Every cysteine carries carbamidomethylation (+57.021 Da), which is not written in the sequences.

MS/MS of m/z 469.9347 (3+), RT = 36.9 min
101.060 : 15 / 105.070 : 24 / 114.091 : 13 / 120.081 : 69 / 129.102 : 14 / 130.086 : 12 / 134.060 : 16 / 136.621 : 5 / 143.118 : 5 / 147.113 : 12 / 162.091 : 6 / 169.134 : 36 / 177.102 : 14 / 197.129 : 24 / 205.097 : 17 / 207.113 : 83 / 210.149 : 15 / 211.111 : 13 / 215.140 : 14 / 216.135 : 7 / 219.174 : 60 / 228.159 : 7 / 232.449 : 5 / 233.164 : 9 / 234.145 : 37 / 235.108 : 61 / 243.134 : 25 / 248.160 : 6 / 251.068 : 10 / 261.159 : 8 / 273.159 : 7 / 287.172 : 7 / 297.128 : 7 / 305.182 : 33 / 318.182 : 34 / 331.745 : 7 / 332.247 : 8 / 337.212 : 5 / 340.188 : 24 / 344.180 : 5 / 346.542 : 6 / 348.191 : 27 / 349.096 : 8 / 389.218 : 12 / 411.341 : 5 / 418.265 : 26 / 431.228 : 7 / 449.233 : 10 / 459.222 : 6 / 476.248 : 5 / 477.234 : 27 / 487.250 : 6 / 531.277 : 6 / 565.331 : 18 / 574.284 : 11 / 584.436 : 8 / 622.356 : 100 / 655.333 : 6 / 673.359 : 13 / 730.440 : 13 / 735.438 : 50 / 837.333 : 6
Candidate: SFLEPVIGFLASK (99%)
Modifications: none
Mass error: +0.9 ppm
Share of listed intensity explained: 72%
Assigned peaks: imm. F 120.081 | y1-H2O 129.102 | y1-NH3 130.086 | y1 147.113 | internal PV-CO 169.134 | internal GF-CO 177.102 | internal PV 197.129 | internal GF 205.097 | a2 207.113 | internal LE-CO 215.140 | y2-H2O 216.135 | internal FL-CO 233.164 | y2 234.145 | b2 235.108 | internal LE 243.134 | internal FL 261.159 | y3-H2O 287.172 | y3 305.182 | internal IGF 318.182 | internal LEP 340.188 | b3 348.191 | internal GFLA 389.218 | y4 418.265 | b4-H2O 459.222 | b4 477.234 | y5 565.331 | b5 574.284 | y6 622.356 | b6 673.359 | y7 735.438

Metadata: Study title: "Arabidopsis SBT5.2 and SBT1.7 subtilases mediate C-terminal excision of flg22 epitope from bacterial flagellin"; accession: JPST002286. Sample details: organism: Arabidopsis thaliana; strain: Columbia; material: native 2D gel piece of submerged culture medium; genotype: wild type; medium: B5 liquid medium with 1% sucrose; extract: in-gel Lys-C/trypsin digest. Protease used: trypsin. Acquisition: HCD on Q Exactive.